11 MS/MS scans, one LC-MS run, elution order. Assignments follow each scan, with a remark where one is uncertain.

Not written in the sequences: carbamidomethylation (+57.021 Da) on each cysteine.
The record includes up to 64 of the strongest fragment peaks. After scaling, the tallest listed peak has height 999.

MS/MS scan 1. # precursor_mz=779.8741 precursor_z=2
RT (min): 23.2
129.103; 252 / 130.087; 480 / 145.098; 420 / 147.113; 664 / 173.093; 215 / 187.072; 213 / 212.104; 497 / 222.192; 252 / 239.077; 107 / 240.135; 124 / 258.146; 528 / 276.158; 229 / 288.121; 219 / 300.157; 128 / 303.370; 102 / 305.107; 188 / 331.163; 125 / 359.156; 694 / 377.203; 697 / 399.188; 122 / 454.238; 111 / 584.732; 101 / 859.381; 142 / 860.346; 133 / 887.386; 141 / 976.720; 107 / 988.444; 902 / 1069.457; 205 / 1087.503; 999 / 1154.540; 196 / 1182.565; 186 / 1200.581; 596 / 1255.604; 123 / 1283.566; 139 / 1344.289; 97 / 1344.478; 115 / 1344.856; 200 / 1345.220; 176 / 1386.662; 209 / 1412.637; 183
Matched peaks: nothing assigned
Putative IDs: none found

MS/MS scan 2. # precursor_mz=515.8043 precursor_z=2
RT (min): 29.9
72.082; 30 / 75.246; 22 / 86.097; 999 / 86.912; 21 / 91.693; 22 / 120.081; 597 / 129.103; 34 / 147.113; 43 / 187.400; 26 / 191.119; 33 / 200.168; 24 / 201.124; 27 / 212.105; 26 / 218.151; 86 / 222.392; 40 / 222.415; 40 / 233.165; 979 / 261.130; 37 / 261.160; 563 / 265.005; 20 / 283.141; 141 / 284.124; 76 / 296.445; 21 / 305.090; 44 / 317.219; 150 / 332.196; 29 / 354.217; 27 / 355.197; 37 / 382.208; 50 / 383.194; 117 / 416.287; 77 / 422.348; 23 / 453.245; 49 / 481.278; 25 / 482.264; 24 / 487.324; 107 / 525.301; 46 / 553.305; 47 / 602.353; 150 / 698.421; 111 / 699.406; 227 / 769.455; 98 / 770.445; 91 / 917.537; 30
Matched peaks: 86.097 = imm(L/I), 233.165 = a2, 120.081 = imm(F), 261.160 = b2, 699.406 = y7, 602.353 = y6, 317.219 = y3, 383.194 = internal PN(+0.98)AV, 487.324 = y5, 770.445 = y8, 218.151 = y2, 416.287 = y4, 284.124 = internal APN(+0.98), 147.113 = y1, 129.103 = y1-H2O, 72.082 = imm(V), 332.196 = b3, 201.124 = y2-NH3, 482.264 = internal PN(+0.98)AVV
Putative IDs:
1. IFAPN(+0.98)AVVAK, probability 0.99
Calculated monoisotopic mass: 1029.5859 Da; Share of listed intensity explained: 81%; Bonds covered: 8 of 9

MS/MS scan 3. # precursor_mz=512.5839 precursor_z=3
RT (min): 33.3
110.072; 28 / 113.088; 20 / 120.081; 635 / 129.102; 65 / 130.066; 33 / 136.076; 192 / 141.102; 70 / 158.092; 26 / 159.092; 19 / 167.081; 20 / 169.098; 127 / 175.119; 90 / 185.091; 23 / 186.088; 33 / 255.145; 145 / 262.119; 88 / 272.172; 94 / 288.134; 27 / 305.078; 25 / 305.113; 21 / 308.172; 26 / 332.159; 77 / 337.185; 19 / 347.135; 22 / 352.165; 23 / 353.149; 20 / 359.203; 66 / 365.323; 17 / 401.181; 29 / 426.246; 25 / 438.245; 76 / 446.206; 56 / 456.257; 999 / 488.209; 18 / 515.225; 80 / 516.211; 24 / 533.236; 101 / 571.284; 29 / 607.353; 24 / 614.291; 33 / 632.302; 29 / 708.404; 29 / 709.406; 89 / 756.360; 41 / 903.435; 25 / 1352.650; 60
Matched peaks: 456.257 = y4, 120.081 = imm(F), 136.076 = imm(Y), 255.145 = y2-NH3, 169.098 = b2, 533.236 = b5, 272.172 = y2, 175.119 = y1, 262.119 = internal FN, 515.225 = b5-H2O, 332.159 = b3, 438.245 = y4-H2O, 141.102 = a2, 359.203 = y3, 446.206 = b4, 756.360 = y7, 614.291 = b6-H2O, 186.088 = internal NA, 632.302 = b6, 571.284 = y5, 158.092 = y1-NH3, 903.435 = y8, 516.211 = b5-NH3, 185.091 = internal PS, 167.081 = internal PS-H2O
Putative IDs:
1. PAYNSVFNADPSPR via the M+1 peak, probability 0.99
Calculated monoisotopic mass: 1533.7212 Da; Share of listed intensity explained: 83%; Bonds covered: 11 of 13

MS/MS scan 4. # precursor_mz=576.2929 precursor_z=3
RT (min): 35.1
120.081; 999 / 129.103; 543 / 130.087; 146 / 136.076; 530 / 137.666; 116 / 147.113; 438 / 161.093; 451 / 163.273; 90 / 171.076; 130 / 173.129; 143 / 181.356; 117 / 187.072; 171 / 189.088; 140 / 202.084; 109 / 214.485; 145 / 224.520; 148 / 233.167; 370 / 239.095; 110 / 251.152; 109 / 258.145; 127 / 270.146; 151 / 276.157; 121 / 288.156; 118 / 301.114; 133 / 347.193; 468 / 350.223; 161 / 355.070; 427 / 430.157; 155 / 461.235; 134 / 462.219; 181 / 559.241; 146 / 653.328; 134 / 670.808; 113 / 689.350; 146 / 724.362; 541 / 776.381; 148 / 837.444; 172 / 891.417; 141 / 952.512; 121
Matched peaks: 129.103 = y1-H2O, 724.362 = b7, 347.193 = y3, 161.093 = a2, 147.113 = y1, 462.219 = y4, 837.444 = b8, 187.072 = internal DA, 430.157 = internal NN(+0.98)AE, 270.146 = b3-H2O, 776.381 = y7, 559.241 = y5-NH3, 689.350 = y6, 130.087 = y1-NH3, 189.088 = b2, 653.328 = b6, 301.114 = internal NN(+0.98)A, 171.076 = b2-H2O, 258.145 = y2-H2O, 276.157 = y2, 288.156 = b3, 202.084 = internal NS, 251.152 = internal LH
Putative IDs:
1. TSVLHDALNSINN(+0.98)AEK, probability 0.75
2. TSVLHDALNSIN(+0.98)NAEK, probability 0.20
Localization is not certain.

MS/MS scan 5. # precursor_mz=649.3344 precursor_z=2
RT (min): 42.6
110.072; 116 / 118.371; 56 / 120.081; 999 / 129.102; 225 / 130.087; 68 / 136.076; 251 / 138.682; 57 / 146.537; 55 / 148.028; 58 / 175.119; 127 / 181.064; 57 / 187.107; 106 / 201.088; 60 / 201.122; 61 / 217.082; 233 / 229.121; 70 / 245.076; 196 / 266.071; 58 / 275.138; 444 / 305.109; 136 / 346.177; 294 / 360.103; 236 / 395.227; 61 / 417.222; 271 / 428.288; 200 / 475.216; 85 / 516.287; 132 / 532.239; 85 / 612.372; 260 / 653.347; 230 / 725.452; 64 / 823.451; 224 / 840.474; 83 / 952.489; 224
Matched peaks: 120.081 = imm(F), 275.138 = b2, 346.177 = b3, 417.222 = y4, 653.347 = y6, 952.489 = y9, 823.451 = y8, 516.287 = y5, 175.119 = y1, 110.072 = imm(H), 532.239 = b5, 475.216 = b4, 201.088 = internal AE
Putative IDs:
1. (+27.99)-VFAEGIHVGGQR, probability 0.90
Calculated monoisotopic mass: 1296.6575 Da; Share of listed intensity explained: 56%; Bonds covered: 8 of 11

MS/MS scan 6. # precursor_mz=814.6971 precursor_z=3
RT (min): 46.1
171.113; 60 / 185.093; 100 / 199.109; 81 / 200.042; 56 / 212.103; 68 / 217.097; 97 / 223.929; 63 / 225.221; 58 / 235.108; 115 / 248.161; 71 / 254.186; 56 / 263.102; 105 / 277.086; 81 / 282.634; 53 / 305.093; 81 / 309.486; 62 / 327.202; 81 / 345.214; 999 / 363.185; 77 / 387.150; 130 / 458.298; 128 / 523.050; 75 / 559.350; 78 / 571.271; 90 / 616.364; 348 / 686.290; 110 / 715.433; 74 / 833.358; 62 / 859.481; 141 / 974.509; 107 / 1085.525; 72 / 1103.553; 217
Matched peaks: 345.214 = y3, 616.364 = y6, 1103.553 = y11, 859.481 = y9, 387.150 = internal DPSS, 458.298 = y4, 235.108 = a2, 974.509 = y10, 263.102 = b2, 185.093 = internal PS, 571.271 = internal PSSDAL, 277.086 = internal EM(+15.99), 327.202 = y3-H2O, 199.109 = internal PT, 559.350 = y5, 715.433 = y7, 248.161 = y2, 833.358 = b8, 171.113 = internal PT-CO
Putative IDs:
1. FDPSSDALDNEM(+15.99)EDGSVGTLPTK via the M+1 peak, probability 0.95
Calculated monoisotopic mass: 2440.0588 Da; Share of listed intensity explained: 77%; Bonds covered: 11 of 22

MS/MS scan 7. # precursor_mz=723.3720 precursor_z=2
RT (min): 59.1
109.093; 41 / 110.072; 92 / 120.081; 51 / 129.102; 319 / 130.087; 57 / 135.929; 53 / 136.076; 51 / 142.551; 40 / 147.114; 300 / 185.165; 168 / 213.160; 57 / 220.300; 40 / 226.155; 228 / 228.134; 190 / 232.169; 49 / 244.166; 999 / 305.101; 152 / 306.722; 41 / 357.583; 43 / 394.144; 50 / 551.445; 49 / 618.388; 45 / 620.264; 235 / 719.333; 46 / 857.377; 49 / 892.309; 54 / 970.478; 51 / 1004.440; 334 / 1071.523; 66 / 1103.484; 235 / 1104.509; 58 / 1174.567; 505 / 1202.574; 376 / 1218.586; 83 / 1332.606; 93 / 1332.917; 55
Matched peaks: 244.166 = y2, 1202.574 = b10, 1004.440 = b8, 129.102 = y1-H2O, 147.114 = y1, 1103.484 = b9, 226.155 = y2-H2O, 228.134 = b2, 1218.586 = y10, 1071.523 = y9, 130.087 = y1-NH3, 136.076 = imm(Y), 970.478 = y8, 120.081 = imm(F)
Putative IDs:
1. INFTLYDDVVPK and a sodium ion in place of a proton (+21.982 Da), position not fixed by the fragments, probability 0.90

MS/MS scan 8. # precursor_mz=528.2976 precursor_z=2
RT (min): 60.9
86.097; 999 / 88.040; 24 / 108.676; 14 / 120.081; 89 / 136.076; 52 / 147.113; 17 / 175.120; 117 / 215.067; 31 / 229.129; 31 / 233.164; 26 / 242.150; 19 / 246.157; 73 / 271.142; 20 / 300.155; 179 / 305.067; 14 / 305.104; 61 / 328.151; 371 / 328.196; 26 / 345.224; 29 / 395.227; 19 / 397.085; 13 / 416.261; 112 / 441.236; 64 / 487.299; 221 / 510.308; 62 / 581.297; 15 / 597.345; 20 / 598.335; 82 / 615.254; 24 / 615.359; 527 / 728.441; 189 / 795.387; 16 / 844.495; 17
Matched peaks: 86.097 = imm(L/I), 615.359 = y6, 328.151 = b3, 487.299 = y5, 728.441 = y7, 300.155 = a3, 175.120 = y1, 416.261 = y4, 598.335 = y6-NH3, 246.157 = y2, 441.236 = b4, 229.129 = y2-NH3, 215.067 = b2, 345.224 = y3, 328.196 = y3-NH3, 88.040 = imm(D), 271.142 = internal QAA, 242.150 = internal IQ
Putative IDs:
1. (+27.99)-ADLIQAAVAR, probability 0.90
Calculated monoisotopic mass: 1054.5771 Da; Share of listed intensity explained: 87%; Bonds covered: 8 of 9

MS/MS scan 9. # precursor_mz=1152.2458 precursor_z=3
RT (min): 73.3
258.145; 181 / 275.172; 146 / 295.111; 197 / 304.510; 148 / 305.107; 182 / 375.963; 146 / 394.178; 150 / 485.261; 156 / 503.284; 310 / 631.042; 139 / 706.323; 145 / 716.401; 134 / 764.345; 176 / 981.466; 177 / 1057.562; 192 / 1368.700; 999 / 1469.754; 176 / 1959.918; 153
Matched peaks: 1368.700 = y12, 503.284 = y4, 295.111 = b2, 1057.562 = y9, 258.145 = y2-NH3, 764.345 = b6, 1469.754 = y13, 394.178 = b3, 275.172 = y2, 716.401 = y6
Putative IDs:
1. FM(+15.99)VQNQAISNLLYSTQETPVDLNNNVDIQK via the M+2 peak, probability 0.85
Calculated monoisotopic mass: 3451.6929 Da; Share of listed intensity explained: 68%; Bonds covered: 9 of 29

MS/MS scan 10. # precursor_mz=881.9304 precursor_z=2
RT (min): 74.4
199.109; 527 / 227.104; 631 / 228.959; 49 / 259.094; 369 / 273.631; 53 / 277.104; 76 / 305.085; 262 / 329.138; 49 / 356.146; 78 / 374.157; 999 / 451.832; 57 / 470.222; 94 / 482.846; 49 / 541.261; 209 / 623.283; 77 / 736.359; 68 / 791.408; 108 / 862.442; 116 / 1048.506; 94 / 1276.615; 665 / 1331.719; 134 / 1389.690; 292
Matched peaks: 374.157 = y3, 1276.615 = b12, 227.104 = internal PE, 199.109 = internal PE-CO, 259.094 = y2-H2O, 1389.690 = b13, 541.261 = b5, 862.442 = b8, 791.408 = b7, 470.222 = b4, 1048.506 = b10, 356.146 = y3-H2O, 277.104 = y2
Putative IDs:
1. (+27.99)-AIQEAIHAGEIDIPEE, probability 0.80

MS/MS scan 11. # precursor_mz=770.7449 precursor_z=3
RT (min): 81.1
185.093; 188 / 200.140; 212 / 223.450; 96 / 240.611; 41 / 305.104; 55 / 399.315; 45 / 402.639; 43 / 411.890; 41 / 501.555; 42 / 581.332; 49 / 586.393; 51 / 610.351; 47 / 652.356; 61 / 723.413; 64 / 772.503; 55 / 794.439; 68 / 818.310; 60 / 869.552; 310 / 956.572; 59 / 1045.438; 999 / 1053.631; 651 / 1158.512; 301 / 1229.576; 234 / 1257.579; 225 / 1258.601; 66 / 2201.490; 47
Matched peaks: 1045.438 = b9, 1053.631 = y11, 869.552 = y9, 1158.512 = b10, 1257.579 = b11, 200.140 = a2, 185.093 = internal PS, 956.572 = y10, 772.503 = y8, 586.393 = y6, 581.332 = internal PSPSVL
Putative IDs:
1. NLNNAFAYDLVPSPSVLAAALK + a sodium ion in place of a proton (+21.982 Da) (site open), probability 0.40

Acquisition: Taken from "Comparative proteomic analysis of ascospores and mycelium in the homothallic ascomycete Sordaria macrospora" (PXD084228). Sampled organism(s): Sordaria macrospora. The sample was digested using trypsin. Instrument: Q Exactive HF, HCD.